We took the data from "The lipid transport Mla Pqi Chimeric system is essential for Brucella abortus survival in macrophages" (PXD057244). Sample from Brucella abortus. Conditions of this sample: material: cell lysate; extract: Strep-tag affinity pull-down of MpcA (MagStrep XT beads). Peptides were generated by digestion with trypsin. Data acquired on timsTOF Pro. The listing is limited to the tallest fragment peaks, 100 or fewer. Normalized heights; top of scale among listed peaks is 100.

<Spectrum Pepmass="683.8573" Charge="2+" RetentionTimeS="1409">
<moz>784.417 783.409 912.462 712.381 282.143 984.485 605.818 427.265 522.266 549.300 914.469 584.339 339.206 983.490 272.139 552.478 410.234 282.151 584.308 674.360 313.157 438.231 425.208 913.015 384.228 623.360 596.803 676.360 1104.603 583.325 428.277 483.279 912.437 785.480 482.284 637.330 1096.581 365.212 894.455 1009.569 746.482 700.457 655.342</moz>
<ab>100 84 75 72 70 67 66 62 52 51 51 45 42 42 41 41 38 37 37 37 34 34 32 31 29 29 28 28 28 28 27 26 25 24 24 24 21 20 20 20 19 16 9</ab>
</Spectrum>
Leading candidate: GVNLAEAETGHIR, confident, 99%
Formula: C57H95N19O20
Calculated monoisotopic mass: 1365.7001 Da
Cleavages seen: 9 of 12
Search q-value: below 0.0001
Source protein: Tyrosine recombinase XerD (xerD, P0C122)
Protein's organism: Brucella abortus
Ions assigned: 384.228 (b4), 438.231 (b5-NH3), 482.284 (y4), 583.325 (y5), 584.308 (b6), 596.803 (b12^2+), 605.818 (y11^2+), 637.330 (b7-H2O), 655.342 (b7), 712.381 (y6), 783.409 (y7), 894.455 (y8-H2O), 912.462 (y8), 983.490 (y9), 1096.581 (y10)